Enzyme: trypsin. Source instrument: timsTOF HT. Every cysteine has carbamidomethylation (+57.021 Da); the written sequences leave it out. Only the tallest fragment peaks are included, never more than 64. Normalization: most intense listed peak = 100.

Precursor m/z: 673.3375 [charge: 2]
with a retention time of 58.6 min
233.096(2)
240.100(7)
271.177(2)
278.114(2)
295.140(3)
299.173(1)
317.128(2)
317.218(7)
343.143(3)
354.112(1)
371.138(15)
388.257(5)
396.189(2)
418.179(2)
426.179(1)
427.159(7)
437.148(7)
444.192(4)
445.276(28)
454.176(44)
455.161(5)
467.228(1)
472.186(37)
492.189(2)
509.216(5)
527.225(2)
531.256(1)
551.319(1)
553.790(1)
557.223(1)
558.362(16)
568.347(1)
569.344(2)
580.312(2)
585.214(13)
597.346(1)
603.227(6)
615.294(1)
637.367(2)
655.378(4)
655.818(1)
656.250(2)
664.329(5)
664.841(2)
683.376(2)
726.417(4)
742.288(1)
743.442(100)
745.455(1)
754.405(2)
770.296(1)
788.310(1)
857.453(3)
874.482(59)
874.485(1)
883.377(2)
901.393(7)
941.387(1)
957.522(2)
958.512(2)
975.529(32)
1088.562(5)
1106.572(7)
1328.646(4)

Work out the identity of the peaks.
* 317.218 = y3
* 388.257 = y4
* 445.276 = y5
* 558.362 = y6
* 743.442 = y8
* 874.482 = y9
* 975.529 = y10
* 1106.572 = y11
* 553.790 = y11^2+
* 240.100 = b2
* 371.138 = b3
* 472.186 = b4
* 603.227 = b5
* 788.310 = b7
* 901.393 = b8
* 655.378 = y7-17
* 726.417 = y8-17
* 857.453 = y9-17
* 957.522 = y10-18
* 958.512 = y10-17
* 1088.562 = y11-18
* 354.112 = b3-17
* 454.176 = b4-18
* 455.161 = b4-17
* 585.214 = b5-18
* 656.250 = b6-18
* 770.296 = b7-18
* 883.377 = b8-18
* 941.387 = b9-17
* 343.143 = a3
* 444.192 = a4
* 664.329 = precursor-18^2+
* 233.096 = int MT
* 299.173 = int ANI
* 317.128 = int MAN
* 418.179 = int TMAN

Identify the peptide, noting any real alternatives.
[Gln->pyro-Glu]-QQMTMANIGAGLK (confident, 99%)